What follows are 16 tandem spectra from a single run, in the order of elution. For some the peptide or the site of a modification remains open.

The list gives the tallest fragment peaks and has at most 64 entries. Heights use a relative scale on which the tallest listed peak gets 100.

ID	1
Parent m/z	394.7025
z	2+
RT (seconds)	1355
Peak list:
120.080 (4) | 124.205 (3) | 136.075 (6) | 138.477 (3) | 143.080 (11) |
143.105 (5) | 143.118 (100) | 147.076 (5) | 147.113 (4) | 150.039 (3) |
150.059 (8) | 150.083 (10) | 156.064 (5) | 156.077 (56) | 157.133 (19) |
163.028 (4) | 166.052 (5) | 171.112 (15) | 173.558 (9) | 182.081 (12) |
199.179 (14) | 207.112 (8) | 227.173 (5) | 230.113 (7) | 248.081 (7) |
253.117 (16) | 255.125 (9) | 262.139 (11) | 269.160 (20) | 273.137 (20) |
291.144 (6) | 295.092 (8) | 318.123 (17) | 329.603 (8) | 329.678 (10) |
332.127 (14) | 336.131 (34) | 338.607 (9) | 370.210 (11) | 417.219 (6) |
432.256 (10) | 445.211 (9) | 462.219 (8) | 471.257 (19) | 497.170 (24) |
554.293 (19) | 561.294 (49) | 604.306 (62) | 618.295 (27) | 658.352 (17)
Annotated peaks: 156.08 = y1, 269.16 = y2, 370.21 = y3, 471.26 = y4, 618.30 = y5, 171.11 = b2, 554.29 = y5-CH4SO, 143.12 = a2
Sequence: GIM[Oxidation]TTIH - very high

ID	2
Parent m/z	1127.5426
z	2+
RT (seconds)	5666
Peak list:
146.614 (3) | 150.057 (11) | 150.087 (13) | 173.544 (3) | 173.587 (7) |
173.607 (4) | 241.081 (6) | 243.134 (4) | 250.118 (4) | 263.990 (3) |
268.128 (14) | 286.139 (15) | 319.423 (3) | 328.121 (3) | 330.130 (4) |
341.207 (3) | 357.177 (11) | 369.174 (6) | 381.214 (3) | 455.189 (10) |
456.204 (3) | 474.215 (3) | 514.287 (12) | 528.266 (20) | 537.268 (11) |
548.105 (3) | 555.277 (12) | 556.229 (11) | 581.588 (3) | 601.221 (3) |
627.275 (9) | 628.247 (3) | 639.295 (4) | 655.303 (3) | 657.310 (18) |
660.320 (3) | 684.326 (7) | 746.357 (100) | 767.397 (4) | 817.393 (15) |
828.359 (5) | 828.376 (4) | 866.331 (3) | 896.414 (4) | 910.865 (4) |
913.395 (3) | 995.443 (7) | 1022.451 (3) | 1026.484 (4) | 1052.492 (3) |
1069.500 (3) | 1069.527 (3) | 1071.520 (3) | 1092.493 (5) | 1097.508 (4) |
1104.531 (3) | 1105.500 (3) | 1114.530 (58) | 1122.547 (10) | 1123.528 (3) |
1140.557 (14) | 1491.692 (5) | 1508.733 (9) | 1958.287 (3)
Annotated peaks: 746.36 = y7, 817.39 = y8, 1114.53 = y11, 514.29 = b5, 1069.53 = b10, 1140.56 = b11, 1508.73 = b15, 330.13 = y3-H2O, 286.14 = b3-H2O, 1052.49 = b10-NH3, 1122.55 = b11-H2O, 1123.53 = b11-NH3, 1491.69 = b15-NH3, 243.13 = internal IE, 357.18 = internal APST, 455.19 = internal PNNE, 528.27 = internal PSTIE, 627.28 = internal PNNETA, 657.31 = internal PSTIEE
Sequence: TTTPIPNNETAPEAAPSTIEEA - low

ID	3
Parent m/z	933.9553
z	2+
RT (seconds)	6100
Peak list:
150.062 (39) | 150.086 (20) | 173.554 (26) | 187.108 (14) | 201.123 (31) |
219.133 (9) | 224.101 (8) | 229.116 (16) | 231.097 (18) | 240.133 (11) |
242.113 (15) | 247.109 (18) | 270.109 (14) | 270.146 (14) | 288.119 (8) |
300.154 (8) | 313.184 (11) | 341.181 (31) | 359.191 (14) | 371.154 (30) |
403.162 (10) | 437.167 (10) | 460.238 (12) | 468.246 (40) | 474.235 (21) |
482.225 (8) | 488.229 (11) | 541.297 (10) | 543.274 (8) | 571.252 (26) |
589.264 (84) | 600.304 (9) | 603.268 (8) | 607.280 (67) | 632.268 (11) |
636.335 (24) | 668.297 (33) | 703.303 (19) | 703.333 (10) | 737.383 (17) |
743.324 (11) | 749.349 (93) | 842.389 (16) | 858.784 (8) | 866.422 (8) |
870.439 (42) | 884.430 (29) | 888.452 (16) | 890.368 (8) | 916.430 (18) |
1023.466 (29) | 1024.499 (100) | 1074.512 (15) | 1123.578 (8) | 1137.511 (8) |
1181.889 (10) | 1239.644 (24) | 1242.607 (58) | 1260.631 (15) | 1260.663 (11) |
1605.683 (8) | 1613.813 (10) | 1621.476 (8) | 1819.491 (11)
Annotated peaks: 219.13 = y2, 359.19 = b4, 460.24 = b5, 607.28 = b6, 888.45 = b9, 1074.51 = b11, 1260.63 = b13, 201.12 = y2-H2O, 488.23 = y5-H2O, 242.11 = b3-H2O, 341.18 = b4-H2O, 543.27 = b6-CH4SO, 589.26 = b6-H2O, 870.44 = b9-H2O, 1242.61 = b13-H2O, 270.11 = internal TEG-H2O, 288.12 = internal TEG, 300.15 = internal LGE, 468.25 = internal PALGE
Sequence: ATSVTM[Oxidation]PALGESVTEGTVT - high

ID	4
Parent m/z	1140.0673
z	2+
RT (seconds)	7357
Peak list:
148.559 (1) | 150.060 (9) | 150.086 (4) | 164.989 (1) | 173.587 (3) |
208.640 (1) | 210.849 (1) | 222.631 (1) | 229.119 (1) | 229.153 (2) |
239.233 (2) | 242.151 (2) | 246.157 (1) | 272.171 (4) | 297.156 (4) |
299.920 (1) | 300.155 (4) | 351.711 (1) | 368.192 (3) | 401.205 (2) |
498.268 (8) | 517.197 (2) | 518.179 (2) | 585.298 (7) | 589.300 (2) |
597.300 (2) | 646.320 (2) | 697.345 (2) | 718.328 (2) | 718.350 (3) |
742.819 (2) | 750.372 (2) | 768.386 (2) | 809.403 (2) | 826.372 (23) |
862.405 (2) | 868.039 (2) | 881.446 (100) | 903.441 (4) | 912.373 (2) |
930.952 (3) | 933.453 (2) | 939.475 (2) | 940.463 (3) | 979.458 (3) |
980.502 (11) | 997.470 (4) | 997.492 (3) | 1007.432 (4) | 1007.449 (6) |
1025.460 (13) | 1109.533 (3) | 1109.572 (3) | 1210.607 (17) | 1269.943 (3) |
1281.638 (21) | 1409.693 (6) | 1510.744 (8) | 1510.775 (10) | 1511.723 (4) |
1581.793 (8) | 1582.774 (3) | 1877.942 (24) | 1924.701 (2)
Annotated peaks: 272.17 = y2, 498.27 = y4, 585.30 = y5, 881.45 = y8, 980.50 = y9, 1109.57 = y10, 1210.61 = y11, 1281.64 = y12, 1409.69 = y13, 1510.74 = y14, 1581.79 = y15, 939.48 = y18(2+), 229.12 = b2, 300.16 = b3, 401.21 = b4, 697.35 = b7, 768.39 = b8, 997.49 = b10, 1877.94 = b19, 597.30 = y11-NH3(2+), 930.95 = y18-NH3(2+), 750.37 = b8-H2O, 297.16 = internal PAQ, 368.19 = internal PAQA
Sequence: VEATPAQATQATEVPQASPEPR as its M+1 isotope - very high

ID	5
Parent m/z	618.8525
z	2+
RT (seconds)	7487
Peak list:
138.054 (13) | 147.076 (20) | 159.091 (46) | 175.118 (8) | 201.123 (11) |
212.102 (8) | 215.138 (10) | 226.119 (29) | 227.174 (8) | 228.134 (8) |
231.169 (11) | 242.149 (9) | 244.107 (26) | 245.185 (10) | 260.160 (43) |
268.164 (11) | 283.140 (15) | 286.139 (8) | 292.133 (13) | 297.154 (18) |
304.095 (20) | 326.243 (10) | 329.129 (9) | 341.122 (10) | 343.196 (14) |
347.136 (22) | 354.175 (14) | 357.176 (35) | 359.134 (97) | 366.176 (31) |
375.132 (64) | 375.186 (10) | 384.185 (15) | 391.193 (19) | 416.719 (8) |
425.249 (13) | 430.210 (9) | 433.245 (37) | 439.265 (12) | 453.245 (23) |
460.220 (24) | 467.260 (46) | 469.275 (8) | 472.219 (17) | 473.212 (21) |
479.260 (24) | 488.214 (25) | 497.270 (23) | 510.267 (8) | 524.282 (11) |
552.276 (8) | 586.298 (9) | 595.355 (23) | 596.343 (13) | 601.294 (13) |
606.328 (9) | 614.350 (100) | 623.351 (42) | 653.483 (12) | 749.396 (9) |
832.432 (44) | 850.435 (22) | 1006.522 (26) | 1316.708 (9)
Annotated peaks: 231.17 = y2, 614.35 = y7, 453.25 = b5, 510.27 = b6, 623.35 = b7, 1006.52 = b12, 596.34 = y7-H2O, 606.33 = b7-NH3, 425.25 = a5, 595.36 = a7
Sequence: GVPQAGIPGGATLV - moderate

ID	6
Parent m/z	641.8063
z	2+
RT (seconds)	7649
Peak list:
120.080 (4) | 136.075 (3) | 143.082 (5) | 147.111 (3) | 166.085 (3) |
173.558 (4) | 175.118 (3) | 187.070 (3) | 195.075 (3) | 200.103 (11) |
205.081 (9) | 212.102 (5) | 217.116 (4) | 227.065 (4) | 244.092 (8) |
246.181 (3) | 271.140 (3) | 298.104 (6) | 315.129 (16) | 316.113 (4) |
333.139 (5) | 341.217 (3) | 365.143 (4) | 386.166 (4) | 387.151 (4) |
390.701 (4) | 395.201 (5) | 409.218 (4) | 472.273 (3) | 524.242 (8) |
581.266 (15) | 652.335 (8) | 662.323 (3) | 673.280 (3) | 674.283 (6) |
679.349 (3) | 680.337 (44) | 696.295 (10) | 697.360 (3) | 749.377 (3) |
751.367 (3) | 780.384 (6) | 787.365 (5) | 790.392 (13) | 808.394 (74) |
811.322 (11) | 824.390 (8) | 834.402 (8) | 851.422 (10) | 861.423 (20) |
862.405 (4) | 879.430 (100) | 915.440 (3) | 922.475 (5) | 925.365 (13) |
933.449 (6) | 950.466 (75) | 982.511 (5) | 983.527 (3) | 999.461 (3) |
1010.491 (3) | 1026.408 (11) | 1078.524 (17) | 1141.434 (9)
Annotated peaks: 205.08 = y2, 333.14 = y3, 395.20 = b4, 524.24 = b5, 581.27 = b6, 680.34 = b7, 808.39 = b8, 879.43 = b9, 950.47 = b10, 1078.52 = b11, 187.07 = y2-H2O, 315.13 = y3-H2O, 316.11 = y3-NH3, 386.17 = y4-H2O, 387.15 = y4-NH3, 662.32 = b7-H2O, 861.42 = b9-H2O, 862.41 = b9-NH3, 933.45 = b10-NH3, 652.34 = a7, 922.48 = a10, 143.08 = internal AA, 200.10 = internal QA, 244.09 = internal QD, 271.14 = internal QAA
Sequence: TGVHEGVQAAQDA - very high

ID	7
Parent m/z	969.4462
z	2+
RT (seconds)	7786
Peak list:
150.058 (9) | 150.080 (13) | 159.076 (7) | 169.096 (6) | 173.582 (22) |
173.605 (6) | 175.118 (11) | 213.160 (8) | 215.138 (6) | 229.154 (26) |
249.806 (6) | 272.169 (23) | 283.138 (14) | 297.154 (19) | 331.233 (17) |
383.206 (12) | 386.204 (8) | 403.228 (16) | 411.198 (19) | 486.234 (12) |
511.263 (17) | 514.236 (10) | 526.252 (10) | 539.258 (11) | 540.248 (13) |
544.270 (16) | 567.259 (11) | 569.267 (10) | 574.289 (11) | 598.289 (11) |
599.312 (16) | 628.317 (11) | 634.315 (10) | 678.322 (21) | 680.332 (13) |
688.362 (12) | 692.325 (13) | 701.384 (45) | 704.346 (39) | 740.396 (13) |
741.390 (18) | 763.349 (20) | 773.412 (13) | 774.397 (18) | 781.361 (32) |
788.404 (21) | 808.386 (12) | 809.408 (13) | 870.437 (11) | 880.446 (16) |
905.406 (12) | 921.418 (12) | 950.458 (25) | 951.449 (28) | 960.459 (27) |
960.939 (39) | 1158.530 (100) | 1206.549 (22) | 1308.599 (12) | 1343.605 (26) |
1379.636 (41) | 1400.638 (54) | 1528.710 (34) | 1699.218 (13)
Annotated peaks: 175.12 = y1, 272.17 = y2, 704.35 = y8, 283.14 = b4, 411.20 = b6, 539.26 = b8, 781.36 = b12, 692.33 = b11-H2O, 763.35 = b12-H2O, 383.21 = a6, 511.26 = a8, 960.46 = p-H2O(2+), 960.94 = p-NH3(2+), 297.15 = internal APQ
Sequence: PGGAGAGAGGGAPQNNGGGFGGPR - high

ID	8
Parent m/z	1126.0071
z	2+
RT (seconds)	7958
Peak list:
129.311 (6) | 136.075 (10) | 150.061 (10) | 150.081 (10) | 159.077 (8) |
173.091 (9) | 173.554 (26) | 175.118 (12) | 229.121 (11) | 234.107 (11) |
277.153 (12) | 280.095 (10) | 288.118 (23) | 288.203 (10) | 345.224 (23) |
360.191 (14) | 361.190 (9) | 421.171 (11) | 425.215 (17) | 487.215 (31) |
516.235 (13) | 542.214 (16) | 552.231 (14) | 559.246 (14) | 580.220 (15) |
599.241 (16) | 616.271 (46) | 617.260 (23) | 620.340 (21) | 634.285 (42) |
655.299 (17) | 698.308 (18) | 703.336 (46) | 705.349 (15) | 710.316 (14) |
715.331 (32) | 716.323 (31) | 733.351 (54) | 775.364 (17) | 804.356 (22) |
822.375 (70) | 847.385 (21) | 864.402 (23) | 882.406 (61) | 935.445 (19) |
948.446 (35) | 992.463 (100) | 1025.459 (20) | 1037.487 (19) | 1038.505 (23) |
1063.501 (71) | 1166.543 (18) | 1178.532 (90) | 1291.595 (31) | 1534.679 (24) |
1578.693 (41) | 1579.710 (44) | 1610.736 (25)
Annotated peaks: 175.12 = y1, 620.34 = y6, 864.40 = y8, 935.45 = y9, 992.46 = y10, 1063.50 = y11, 1178.53 = y12, 1291.60 = y13, 1534.68 = y15, 159.08 = b2, 288.12 = b3, 516.24 = b5, 716.32 = b7, 847.39 = y8-NH3, 698.31 = b7-H2O
Sequence: SAEVEEADQLDAGAEDSSAVTR as its M+1 isotope - very high

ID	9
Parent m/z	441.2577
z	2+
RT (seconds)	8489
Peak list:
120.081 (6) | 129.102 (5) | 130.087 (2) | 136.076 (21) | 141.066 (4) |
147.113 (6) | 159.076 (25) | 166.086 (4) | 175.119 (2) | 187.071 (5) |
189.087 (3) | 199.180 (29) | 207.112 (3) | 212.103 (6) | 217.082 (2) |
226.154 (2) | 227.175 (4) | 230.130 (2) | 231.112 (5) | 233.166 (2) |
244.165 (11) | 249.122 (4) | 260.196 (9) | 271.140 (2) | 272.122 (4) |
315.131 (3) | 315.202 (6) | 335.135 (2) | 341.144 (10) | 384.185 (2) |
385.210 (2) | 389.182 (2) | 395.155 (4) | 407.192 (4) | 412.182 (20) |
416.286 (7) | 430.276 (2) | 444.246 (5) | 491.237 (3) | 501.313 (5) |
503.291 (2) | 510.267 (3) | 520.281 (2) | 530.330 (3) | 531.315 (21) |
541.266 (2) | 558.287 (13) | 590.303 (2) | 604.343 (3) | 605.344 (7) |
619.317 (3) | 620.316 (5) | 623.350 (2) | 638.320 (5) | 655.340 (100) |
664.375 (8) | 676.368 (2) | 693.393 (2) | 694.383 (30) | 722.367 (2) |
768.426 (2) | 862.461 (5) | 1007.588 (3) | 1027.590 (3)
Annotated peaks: 147.11 = y1, 244.17 = y2, 315.20 = y3, 444.25 = y4, 558.29 = y5, 655.34 = y6, 768.43 = y7, 227.18 = b2, 129.10 = y1-H2O, 130.09 = y1-NH3, 226.15 = y2-H2O, 541.27 = y5-NH3, 638.32 = y6-NH3, 199.18 = a2, 315.13 = internal NEA, 341.14 = internal PNE, 412.18 = internal PNEA
Sequence: LLPNEAPK - very high

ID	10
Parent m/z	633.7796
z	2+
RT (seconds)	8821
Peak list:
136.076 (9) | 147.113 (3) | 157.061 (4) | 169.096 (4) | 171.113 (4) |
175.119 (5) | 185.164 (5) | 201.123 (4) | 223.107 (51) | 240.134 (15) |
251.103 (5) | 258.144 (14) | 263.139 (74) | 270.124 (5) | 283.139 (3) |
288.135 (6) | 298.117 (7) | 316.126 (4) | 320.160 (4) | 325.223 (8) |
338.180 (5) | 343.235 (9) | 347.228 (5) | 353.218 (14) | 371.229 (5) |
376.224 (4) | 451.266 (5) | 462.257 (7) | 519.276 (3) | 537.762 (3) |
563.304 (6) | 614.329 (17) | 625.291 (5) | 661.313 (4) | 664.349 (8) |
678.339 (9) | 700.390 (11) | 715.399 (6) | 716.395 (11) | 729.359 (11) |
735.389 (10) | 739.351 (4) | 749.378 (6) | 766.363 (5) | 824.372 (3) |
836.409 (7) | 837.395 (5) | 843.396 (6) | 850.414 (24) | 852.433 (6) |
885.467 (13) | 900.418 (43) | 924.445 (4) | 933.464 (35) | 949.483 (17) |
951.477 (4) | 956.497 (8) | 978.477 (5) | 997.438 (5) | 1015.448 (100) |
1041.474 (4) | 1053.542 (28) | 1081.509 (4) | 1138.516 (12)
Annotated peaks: 175.12 = y1, 338.18 = y2, 451.27 = y3, 614.33 = y4, 729.36 = y5, 843.40 = y6, 900.42 = y7, 1015.45 = y8, 251.10 = b2, 997.44 = y8-H2O, 223.11 = a2, 136.08 = immonium Y
Sequence: SYDGNDYIYR as its M+1 isotope - very high

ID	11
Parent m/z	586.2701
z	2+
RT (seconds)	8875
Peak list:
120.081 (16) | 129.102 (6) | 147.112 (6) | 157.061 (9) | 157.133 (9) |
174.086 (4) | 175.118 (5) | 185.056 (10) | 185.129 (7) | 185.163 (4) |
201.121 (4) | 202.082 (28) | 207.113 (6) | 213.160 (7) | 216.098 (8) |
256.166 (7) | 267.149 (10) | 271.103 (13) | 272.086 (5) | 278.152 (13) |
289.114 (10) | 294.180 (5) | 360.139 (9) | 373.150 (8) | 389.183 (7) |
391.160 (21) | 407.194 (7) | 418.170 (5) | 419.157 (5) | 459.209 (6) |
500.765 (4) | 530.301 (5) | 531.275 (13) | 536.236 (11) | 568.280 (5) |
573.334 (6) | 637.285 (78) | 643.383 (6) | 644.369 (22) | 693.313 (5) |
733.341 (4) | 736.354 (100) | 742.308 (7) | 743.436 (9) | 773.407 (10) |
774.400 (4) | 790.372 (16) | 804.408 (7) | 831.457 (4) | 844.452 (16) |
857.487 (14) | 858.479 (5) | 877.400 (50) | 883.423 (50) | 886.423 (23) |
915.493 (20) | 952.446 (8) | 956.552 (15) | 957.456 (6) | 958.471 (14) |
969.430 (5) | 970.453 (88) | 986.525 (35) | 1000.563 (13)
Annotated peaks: 147.11 = y1, 278.15 = y2, 407.19 = y3, 536.24 = y4, 637.29 = y5, 736.35 = y6, 883.42 = y7, 970.45 = y8, 202.08 = b2, 289.11 = b3, 129.10 = y1-H2O, 389.18 = y3-H2O, 952.45 = y8-H2O, 185.06 = b2-NH3, 271.10 = b3-H2O, 272.09 = b3-NH3, 418.17 = b4-H2O, 419.16 = b4-NH3, 174.09 = a2, 201.12 = internal VT, 360.14 = internal TEE, 459.21 = internal VTEE, 120.08 = immonium F
Sequence: SNSFVTEEMK - very high

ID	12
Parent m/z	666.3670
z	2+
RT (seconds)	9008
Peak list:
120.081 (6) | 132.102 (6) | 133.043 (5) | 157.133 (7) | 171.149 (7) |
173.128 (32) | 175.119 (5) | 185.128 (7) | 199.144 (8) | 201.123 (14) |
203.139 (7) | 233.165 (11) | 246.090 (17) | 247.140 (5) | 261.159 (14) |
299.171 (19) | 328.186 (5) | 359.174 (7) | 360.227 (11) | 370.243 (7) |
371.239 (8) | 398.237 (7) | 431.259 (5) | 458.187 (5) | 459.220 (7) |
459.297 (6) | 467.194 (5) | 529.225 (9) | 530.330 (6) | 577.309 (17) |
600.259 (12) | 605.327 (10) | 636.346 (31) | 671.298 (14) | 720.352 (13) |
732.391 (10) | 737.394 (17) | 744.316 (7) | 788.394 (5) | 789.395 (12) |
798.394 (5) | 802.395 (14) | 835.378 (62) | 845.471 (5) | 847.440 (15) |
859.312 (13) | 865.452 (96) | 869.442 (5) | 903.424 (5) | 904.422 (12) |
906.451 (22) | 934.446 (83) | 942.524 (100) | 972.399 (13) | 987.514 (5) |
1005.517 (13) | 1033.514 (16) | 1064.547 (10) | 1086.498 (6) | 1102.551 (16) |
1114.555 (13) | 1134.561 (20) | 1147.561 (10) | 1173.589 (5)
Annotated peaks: 132.10 = y1, 203.14 = y2, 802.40 = y9, 261.16 = b2, 360.23 = b3, 459.30 = b4, 530.33 = b5, 987.51 = b10, 185.13 = y2-H2O, 233.17 = a2, 120.08 = immonium F
Sequence: FIVVAPGSSEAAAL - high

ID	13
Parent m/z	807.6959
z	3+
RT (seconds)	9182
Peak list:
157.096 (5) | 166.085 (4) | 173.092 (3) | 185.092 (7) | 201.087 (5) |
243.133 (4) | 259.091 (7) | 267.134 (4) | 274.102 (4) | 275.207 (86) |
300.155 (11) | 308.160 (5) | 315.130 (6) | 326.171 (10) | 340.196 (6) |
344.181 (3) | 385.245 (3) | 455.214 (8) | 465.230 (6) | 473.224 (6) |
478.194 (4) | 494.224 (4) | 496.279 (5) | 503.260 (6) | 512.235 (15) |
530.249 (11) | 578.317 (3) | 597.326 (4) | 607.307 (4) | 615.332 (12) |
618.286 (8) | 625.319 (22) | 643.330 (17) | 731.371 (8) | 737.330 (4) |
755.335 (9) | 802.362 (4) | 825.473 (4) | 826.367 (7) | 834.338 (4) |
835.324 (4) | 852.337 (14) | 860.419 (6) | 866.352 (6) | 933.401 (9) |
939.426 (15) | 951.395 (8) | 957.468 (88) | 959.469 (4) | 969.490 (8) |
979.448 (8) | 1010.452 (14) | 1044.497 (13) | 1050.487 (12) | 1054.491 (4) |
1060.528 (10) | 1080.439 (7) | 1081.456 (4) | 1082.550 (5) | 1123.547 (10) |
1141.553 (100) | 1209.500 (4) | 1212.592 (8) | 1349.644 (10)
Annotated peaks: 340.20 = y3, 503.26 = y4, 618.29 = y5, 731.37 = y6, 860.42 = y7, 957.47 = y8, 1044.50 = y9, 1141.55 = y10, 1212.59 = y11, 201.09 = b2, 315.13 = b3, 478.19 = b4, 852.34 = b8, 951.40 = b9, 1080.44 = b10, 1209.50 = b11, 1123.55 = y10-H2O, 834.34 = b8-H2O, 933.40 = b9-H2O, 173.09 = a2, 157.10 = internal GV, 185.09 = internal PS, 243.13 = internal EL, 259.09 = internal EE, 274.10 = internal DTG, 455.21 = internal PELD, 755.34 = internal PELDYH
Sequence: AENYTDTGVEEAPSPELDYHAL - very high

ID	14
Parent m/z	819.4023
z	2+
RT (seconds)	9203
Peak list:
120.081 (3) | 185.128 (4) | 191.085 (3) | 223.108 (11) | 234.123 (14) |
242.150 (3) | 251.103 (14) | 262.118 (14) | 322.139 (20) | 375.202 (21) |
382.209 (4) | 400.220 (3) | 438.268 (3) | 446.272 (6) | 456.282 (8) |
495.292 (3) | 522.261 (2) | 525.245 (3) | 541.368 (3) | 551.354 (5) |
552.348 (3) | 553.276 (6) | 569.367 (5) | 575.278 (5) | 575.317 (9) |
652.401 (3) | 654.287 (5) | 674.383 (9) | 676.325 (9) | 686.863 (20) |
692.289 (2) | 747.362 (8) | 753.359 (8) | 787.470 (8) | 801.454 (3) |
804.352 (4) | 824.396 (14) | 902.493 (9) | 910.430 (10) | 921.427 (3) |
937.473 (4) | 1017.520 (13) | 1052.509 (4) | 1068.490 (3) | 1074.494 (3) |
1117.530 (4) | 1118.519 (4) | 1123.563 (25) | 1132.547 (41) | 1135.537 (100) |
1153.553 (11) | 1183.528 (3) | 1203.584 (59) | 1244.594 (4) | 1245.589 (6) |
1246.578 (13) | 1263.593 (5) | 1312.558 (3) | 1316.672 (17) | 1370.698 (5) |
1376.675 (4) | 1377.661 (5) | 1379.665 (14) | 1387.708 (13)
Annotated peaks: 446.27 = y4, 575.32 = y5, 674.38 = y6, 787.47 = y7, 902.49 = y8, 1017.52 = y9, 1132.55 = y10, 1203.58 = y11, 1316.67 = y12, 1387.71 = y13, 251.10 = b2, 322.14 = b3, 223.11 = a2
Sequence: SYALADDDLVEGITR - very high

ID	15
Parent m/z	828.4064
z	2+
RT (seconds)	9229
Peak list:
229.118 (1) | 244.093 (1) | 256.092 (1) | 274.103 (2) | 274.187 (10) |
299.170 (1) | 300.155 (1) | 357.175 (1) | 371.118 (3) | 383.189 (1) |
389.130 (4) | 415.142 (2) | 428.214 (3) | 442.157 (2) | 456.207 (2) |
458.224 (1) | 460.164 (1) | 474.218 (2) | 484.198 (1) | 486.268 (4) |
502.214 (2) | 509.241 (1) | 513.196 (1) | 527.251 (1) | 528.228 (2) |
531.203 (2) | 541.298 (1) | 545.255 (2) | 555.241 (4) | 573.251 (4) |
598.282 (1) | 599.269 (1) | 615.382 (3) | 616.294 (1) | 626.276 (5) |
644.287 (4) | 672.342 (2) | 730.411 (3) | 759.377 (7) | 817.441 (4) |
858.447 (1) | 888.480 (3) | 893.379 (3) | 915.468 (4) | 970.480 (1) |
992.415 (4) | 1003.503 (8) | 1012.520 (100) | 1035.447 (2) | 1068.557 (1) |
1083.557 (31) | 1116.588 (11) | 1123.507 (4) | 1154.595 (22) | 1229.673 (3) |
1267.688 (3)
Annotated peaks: 274.19 = y2, 486.27 = y4, 672.34 = y5, 759.38 = y6, 858.45 = y7, 915.47 = y8, 1012.52 = y9, 1083.56 = y10, 1154.60 = y11, 1267.69 = y12, 274.10 = b3, 389.13 = b4, 502.21 = b5, 573.25 = b6, 644.29 = b7, 256.09 = b3-H2O, 371.12 = b4-H2O, 484.20 = b5-H2O, 555.24 = b6-H2O, 626.28 = b7-H2O, 474.22 = a5, 545.26 = a6, 616.29 = a7, 229.12 = internal DL, 300.16 = internal DLA
Sequence: DGTDLAAPGVSWPDVR - very high

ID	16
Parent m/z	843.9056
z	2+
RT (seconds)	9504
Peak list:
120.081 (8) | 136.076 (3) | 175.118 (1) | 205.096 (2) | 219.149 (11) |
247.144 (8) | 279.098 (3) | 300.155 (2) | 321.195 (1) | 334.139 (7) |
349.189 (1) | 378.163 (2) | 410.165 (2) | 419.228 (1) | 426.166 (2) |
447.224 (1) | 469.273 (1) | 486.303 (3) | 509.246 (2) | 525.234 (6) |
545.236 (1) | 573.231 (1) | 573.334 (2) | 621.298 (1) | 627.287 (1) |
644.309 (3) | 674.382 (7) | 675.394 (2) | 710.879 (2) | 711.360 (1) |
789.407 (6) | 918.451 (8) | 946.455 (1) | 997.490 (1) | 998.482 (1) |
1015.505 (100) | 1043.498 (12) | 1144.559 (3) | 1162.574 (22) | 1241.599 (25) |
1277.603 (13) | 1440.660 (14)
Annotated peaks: 175.12 = y1, 486.30 = y4, 573.33 = y5, 674.38 = y6, 789.41 = y7, 918.45 = y8, 1015.51 = y9, 1162.57 = y10, 1277.60 = y11, 1440.66 = y12, 247.14 = b2, 525.23 = b4, 469.27 = y4-NH3, 997.49 = y9-H2O, 998.48 = y9-NH3, 1144.56 = y10-H2O, 219.15 = a2, 279.10 = internal YD, 378.16 = internal VYD, 426.17 = internal YDF, 120.08 = immonium F, 136.08 = immonium Y
Sequence: FVYDFPEDTSPLTR - very high

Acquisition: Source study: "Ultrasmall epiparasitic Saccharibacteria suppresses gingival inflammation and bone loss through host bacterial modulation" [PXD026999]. Sample: Schaalia odontolytica. The study asks how association with the ultrasmall epibiont Saccharibacteria (TM7) changes its host bacterium Schaalia odontolytica XH001 and its ability to induce periodontal inflammation. Cell wall proteomes of XH001 cultures with and without the TM7 epibiont (5 biological replicates each) were compared by nanoLC-MS/MS. Sample conditions: material: cell wall; medium: brain heart infusion (BHI) broth; time: 24 h growth; extract: mutanolysin-released cell wall proteins. The protease used was trypsin. Source instrument: Orbitrap Fusion.